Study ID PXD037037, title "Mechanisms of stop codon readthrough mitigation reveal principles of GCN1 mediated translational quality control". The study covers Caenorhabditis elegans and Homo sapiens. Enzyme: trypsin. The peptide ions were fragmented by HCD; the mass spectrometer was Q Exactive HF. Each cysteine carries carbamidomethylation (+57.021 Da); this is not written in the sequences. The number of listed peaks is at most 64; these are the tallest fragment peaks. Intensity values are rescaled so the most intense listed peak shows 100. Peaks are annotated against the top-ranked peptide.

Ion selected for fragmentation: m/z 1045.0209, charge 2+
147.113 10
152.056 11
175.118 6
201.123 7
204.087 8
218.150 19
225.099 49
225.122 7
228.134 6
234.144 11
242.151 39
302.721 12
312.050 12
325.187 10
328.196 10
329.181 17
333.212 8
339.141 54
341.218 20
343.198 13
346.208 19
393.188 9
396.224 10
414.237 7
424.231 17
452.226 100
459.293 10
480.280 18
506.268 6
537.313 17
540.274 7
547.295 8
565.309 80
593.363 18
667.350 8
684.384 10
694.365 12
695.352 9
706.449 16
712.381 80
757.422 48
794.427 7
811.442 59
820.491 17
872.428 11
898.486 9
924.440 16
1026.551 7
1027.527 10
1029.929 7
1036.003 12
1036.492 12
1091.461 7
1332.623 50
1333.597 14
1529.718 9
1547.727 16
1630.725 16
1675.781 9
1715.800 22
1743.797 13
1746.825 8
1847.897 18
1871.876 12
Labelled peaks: 147.11 = y1; 218.15 = y2; 346.21 = y3; 459.29 = y4; 757.42 = y7; 1547.73 = y13; 1675.78 = y14; 1746.83 = y15; 1847.90 = y16; 924.44 = y16++; 242.15 = b2; 343.20 = b3; 414.24 = b4; 1332.62 = b11; 1630.73 = b14; 1743.80 = b15; 872.43 = b15++; 1871.88 = b16; 201.12 = y2-NH3; 328.20 = y3-H2O; 329.18 = y3-NH3; 506.27 = y9-NH3++; 1529.72 = y13-H2O; 225.12 = b2-NH3; 325.19 = b3-H2O; 396.22 = b4-H2O; 1036.00 = precursor-H2O++; 1036.49 = precursor-NH3++; 540.27 = int PSNLQ
Plausible peptides:
1) LQTAQEENFRDPSNLQAK, probability 0.99
Modifications: none | Chemical formula: C88H141N27O32 | Monoisotopic mass: 2088.0236 Da | Precursor error: +1.7 ppm | Matched intensity: 37% | Bonds covered: 9 of 17 | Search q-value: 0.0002 | Taxon: Caenorhabditis elegans | Order not fixed by the main ion series: L1-Q2, E6-D11, P12-N14